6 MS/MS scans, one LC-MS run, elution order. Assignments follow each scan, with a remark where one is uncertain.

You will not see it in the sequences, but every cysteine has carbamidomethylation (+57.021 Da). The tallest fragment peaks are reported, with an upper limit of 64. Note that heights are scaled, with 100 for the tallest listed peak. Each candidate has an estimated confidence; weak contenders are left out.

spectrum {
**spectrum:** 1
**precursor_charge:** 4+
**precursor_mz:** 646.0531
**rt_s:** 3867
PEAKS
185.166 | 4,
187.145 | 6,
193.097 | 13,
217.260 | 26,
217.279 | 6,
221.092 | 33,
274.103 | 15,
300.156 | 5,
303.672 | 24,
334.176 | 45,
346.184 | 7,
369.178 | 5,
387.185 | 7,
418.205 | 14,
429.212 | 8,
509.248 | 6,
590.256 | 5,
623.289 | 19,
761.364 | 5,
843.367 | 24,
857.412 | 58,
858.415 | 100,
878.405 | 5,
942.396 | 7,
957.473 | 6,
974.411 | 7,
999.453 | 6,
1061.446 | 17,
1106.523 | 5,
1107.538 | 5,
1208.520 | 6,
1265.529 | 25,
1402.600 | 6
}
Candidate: VGDTLVIHDTGAHGFSMGYNYNGR, 90%
Matched peaks:
m/z 274.103: GDT internal
m/z 346.184: y3
m/z 387.185: GDTL internal
m/z 509.248: y4
m/z 623.289: y5
m/z 843.367: y7
m/z 942.396: y17²⁺
m/z 974.411: y8
m/z 1061.446: y9
m/z 1208.520: y10
m/z 1265.529: y11
m/z 1402.600: y12

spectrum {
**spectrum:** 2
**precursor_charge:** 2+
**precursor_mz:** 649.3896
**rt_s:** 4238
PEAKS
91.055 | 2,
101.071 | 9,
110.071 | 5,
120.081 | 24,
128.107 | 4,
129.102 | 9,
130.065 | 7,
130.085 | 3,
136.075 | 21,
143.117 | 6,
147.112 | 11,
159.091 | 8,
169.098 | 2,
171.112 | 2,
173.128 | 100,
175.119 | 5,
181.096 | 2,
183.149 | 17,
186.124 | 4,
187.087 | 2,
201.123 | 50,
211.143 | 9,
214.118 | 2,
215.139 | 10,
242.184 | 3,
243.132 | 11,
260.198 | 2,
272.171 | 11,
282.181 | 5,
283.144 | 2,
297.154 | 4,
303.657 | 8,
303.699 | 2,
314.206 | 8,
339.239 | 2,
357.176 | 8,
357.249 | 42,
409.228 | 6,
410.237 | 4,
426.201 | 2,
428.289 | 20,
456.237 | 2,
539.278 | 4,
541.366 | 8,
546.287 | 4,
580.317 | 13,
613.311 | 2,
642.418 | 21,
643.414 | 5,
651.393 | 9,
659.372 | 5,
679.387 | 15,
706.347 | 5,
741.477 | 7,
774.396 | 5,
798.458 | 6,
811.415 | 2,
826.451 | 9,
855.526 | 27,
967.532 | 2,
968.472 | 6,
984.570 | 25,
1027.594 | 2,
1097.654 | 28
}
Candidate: TVLENVTLAPIK, 99%
Matched peaks:
m/z 129.102: y1-H2O
m/z 130.085: y1-NH3
m/z 147.112: y1
m/z 169.098: AP internal
m/z 173.128: a2
m/z 183.149: PI-CO internal
m/z 186.124: NV-CO internal
m/z 201.123: b2
m/z 211.143: PI internal
m/z 214.118: NV internal
m/z 215.139: TL internal
m/z 242.184: y2-H2O
m/z 243.132: LE internal
m/z 260.198: y2
m/z 282.181: LAP internal
m/z 314.206: b3
m/z 339.239: y3-H2O
m/z 357.176: LEN internal
m/z 357.249: y3
m/z 428.289: y4
m/z 539.278: b5-H2O
m/z 541.366: y5
m/z 642.418: y6
m/z 741.477: y7
m/z 855.526: y8
m/z 967.532: y9-NH3
m/z 984.570: y9
m/z 1097.654: y10

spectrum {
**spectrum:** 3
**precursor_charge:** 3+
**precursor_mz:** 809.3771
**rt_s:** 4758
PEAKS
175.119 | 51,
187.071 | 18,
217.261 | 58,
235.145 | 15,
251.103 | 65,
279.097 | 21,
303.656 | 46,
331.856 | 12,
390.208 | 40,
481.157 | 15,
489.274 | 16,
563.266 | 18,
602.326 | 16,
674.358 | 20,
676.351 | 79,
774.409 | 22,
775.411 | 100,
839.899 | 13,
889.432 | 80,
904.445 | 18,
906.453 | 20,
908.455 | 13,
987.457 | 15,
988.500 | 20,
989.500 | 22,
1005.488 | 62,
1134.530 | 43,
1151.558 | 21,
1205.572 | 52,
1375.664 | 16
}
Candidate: DYSDVNSQAAGLAETETNAVTNR, 99%
Matched peaks:
m/z 175.119: y1
m/z 251.103: a2
m/z 279.097: b2
m/z 390.208: y3
m/z 481.157: b4
m/z 489.274: y4
m/z 674.358: y6
m/z 775.411: y7
m/z 904.445: y8
m/z 1005.488: y9
m/z 1134.530: y10
m/z 1205.572: y11
m/z 1375.664: y13

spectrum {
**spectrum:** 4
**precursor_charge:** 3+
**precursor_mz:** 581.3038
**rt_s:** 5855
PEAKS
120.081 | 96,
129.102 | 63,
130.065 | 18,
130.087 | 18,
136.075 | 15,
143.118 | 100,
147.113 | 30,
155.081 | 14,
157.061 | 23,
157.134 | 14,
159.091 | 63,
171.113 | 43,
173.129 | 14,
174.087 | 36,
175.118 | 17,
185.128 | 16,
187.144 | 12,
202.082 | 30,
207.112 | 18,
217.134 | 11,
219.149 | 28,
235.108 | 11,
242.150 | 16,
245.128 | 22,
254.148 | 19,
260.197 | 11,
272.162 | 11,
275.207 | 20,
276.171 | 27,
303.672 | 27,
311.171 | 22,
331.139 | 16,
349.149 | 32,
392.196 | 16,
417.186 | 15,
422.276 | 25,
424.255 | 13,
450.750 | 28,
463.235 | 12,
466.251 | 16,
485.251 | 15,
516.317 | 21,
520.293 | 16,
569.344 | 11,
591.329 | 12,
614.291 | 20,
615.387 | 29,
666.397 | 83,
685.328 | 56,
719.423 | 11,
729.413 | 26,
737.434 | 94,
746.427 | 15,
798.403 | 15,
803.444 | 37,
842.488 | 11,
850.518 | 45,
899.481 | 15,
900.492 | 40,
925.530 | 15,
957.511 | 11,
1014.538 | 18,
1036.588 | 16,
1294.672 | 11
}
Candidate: NSFVGSNWIAPFFKK, 90%
Matched peaks:
m/z 120.081: imm. F
m/z 129.102: y1-H2O
m/z 130.087: y1-NH3
m/z 147.113: y1
m/z 159.091: imm. W
m/z 174.087: a2
m/z 202.082: b2
m/z 275.207: y2
m/z 331.139: b3-H2O
m/z 349.149: b3
m/z 392.196: PFF internal
m/z 422.276: y3
m/z 463.235: APFF internal
m/z 485.251: NWIA internal
m/z 520.293: PFFK internal
m/z 569.344: y4
m/z 666.397: y5
m/z 737.434: y6
m/z 798.403: b14²⁺
m/z 850.518: y7
m/z 1036.588: y8
Apparently also in the isolation window: GIASILATGGPGMVNAALK (3+, m/z 580.99): b2 171.113, b3 242.150, y2 260.197, y5 516.317, y7 746.427, y8 803.444, y9 900.492, y10 957.511, y11 1014.538

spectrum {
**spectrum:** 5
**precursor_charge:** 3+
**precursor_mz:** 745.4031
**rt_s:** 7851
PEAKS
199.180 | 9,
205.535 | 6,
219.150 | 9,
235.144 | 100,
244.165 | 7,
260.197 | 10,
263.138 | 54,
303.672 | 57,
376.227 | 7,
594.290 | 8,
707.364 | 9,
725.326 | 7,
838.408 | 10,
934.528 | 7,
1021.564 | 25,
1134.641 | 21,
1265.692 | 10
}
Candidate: VYIIDEVHMLSTGAFNALLK, 90%
Matched peaks:
m/z 235.144: a2
m/z 260.197: y2
m/z 263.138: b2
m/z 376.227: b3
m/z 934.528: y9
m/z 1021.564: y10
m/z 1134.641: y11
m/z 1265.692: y12

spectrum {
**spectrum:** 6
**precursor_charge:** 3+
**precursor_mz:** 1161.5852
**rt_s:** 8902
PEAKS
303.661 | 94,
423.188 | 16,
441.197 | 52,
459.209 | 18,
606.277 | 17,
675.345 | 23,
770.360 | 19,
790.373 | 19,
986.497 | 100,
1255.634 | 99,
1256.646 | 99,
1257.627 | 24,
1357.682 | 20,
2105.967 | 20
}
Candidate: EIDTFAFALTGLVTEKDFQTPATPVDFFYAK, 60%; alternatively anything else, 40%
Matched peaks:
m/z 441.197: b4-H2O
m/z 459.209: b4
m/z 606.277: b5
m/z 675.345: y5
m/z 790.373: y6
m/z 986.497: y8
m/z 1255.634: y11
m/z 1256.646: y11 13C

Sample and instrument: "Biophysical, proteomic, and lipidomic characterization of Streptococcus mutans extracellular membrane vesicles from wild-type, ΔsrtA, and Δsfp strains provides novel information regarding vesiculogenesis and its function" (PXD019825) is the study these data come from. Source species: Streptococcus mutans serotype C. Sample details: material: cytoplasmic membrane; medium: Terleckyj defined medium; genotype: wild type. Cleavage enzyme: trypsin. Note that the instrument was Q Exactive HF.